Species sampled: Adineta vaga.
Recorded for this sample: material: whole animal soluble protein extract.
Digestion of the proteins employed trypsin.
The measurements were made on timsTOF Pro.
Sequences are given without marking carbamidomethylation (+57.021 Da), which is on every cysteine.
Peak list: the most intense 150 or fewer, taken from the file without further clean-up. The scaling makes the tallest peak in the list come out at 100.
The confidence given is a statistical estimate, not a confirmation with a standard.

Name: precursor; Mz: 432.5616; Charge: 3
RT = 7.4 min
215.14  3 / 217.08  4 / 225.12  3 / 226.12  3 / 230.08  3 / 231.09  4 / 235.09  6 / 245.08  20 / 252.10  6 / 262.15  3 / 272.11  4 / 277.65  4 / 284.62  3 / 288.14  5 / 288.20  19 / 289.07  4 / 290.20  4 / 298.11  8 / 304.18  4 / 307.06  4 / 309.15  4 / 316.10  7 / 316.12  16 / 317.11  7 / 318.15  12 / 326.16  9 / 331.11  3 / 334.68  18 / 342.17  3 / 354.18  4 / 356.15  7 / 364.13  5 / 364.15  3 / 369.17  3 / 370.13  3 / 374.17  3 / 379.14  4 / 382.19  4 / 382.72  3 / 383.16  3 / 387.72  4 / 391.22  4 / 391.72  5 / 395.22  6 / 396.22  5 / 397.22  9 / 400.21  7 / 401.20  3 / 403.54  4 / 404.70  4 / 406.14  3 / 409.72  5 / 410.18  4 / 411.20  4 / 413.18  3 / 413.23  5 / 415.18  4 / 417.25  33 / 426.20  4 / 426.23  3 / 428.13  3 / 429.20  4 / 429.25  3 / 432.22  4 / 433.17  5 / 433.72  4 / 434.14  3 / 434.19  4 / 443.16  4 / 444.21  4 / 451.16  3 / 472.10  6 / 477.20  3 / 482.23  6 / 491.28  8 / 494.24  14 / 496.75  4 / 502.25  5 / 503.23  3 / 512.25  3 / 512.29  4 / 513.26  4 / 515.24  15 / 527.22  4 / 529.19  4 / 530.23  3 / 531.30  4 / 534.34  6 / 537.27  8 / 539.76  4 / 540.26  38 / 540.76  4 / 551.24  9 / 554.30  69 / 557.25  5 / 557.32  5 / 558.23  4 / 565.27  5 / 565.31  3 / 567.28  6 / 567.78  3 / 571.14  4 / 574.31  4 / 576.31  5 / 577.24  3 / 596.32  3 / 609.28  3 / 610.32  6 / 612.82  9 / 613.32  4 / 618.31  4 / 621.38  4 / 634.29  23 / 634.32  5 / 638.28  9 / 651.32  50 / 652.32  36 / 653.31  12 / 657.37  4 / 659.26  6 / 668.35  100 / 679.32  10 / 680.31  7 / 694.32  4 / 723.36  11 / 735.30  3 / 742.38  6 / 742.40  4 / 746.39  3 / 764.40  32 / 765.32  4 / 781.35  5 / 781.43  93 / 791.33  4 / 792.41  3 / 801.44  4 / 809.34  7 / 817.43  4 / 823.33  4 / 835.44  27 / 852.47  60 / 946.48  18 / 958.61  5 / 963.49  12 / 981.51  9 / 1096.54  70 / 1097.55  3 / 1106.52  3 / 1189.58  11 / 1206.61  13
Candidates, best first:
* AKDEALNHEIR - almost certain
Calculated mass: 1294.6630 Da
Backbone bonds with an ion: 9 of 10
Residues the ladder does not order: I10-R11
Peak labels: 217.08 (int(DE-CO)), 245.08 (int(DE)), 277.65 (y4^2), 288.20 (y2), 326.16 (y5-NH3^2), 334.68 (y5^2), 391.22 (y6^2), 417.25 (y3), 426.20 (b4-H2O), 444.21 (b4), 494.24 (int(LNHE)), 515.24 (b5), 537.27 (y4-NH3), 539.76 (y9-H2O^2), 540.26 (y9-NH3^2), 540.76 (y9-NH3^2 iso1), 554.30 (y4), 610.32 (b6-H2O), 612.82 (y10^2), 613.32 (y10^2 iso1), 651.32 (y5-NH3), 652.32 (y5-NH3 iso1), 668.35 (y5), 742.38 (b7), 764.40 (y6-NH3), 781.43 (y6), 835.44 (y7-NH3), 852.47 (y7), 963.49 (y8-H2O), 981.51 (y8), 1096.54 (y9), 1097.55 (y9 iso1), 1206.61 (y10-H2O)